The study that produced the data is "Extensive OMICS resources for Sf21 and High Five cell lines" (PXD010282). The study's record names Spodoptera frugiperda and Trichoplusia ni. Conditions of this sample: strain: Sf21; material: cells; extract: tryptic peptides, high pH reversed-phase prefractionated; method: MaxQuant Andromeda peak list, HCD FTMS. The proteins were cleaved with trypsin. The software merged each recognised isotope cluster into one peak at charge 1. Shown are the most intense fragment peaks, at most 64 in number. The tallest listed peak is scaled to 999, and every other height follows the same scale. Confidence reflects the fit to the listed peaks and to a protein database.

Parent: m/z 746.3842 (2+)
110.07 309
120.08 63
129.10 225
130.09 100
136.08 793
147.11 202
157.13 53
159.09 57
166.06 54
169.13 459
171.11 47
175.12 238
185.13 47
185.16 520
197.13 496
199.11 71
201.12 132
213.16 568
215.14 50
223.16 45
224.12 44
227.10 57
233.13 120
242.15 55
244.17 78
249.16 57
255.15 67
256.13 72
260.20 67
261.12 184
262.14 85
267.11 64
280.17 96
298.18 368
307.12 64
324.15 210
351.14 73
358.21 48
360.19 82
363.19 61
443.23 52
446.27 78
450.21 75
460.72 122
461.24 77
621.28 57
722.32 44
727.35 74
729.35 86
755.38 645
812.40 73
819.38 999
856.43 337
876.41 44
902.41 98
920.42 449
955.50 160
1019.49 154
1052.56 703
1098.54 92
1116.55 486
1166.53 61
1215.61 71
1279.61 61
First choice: LVYPVTPTNGM(ox)QR
Estimated confidence: 0.99
Chemical formula: C65H106N18O20S
Theoretical neutral mass: 1490.7551 Da
Measured neutral mass: 1490.754 Da
Assignments: 136.08: Imm-Y; 169.13: int. PV-28; 171.11: int. TP-28; 175.12: y1; 185.16: a2; 197.13: int. PV; 199.11: int. TP; 201.12: int. VT; 213.16: b2; 233.13: int. YP-28; 261.12: int. YP; 280.17: int. PVT-18; 298.18: int. PVT; 358.21: b3-18; 360.19: int. VYP; 443.23: y4-64; 450.21: y3; 460.72: y8^2; 461.24: int. YPVT; 621.28: y5; 722.32: y6; 755.38: y7-64; 819.38: y7; 856.43: y8-64; 902.41: y8-18; 920.42: y8; 955.50: y9-64; 1019.49: y9; 1098.54: y10-18; 1116.55: y10; 1215.61: y11-64; 1279.61: y11